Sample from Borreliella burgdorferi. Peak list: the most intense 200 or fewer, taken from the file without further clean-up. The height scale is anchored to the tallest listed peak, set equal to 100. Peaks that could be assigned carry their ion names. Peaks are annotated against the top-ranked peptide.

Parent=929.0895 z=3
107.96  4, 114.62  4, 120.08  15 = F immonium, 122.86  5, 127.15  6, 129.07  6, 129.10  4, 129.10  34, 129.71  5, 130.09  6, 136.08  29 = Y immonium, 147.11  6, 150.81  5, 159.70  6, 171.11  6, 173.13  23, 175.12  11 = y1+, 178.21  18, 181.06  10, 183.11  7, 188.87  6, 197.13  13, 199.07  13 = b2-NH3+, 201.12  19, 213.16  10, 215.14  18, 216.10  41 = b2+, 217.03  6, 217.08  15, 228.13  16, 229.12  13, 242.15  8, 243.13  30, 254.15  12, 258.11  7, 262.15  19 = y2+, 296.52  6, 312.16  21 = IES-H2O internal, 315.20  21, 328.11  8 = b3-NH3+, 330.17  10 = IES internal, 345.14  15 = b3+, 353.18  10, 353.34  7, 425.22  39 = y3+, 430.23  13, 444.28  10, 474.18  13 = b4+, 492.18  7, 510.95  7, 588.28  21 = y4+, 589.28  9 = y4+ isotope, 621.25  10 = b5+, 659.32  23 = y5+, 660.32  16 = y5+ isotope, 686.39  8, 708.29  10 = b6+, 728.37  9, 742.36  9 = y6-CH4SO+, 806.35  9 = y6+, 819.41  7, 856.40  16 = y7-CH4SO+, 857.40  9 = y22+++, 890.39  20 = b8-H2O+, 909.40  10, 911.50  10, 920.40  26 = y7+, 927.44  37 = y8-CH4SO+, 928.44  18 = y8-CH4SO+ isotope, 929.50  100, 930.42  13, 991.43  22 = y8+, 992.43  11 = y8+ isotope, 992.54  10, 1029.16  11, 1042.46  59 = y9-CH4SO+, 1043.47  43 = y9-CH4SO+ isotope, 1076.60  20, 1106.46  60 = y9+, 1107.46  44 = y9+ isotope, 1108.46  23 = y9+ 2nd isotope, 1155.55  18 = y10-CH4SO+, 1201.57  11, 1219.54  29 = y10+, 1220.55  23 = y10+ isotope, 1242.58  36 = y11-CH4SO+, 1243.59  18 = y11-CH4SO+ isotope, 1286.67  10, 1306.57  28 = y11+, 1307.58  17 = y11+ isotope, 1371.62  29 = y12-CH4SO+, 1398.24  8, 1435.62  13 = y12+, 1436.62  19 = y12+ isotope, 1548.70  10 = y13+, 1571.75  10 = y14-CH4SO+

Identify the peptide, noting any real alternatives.
SQEEFSSLIESLESIDANM[+15.9949]AYYSR (confident, 99%)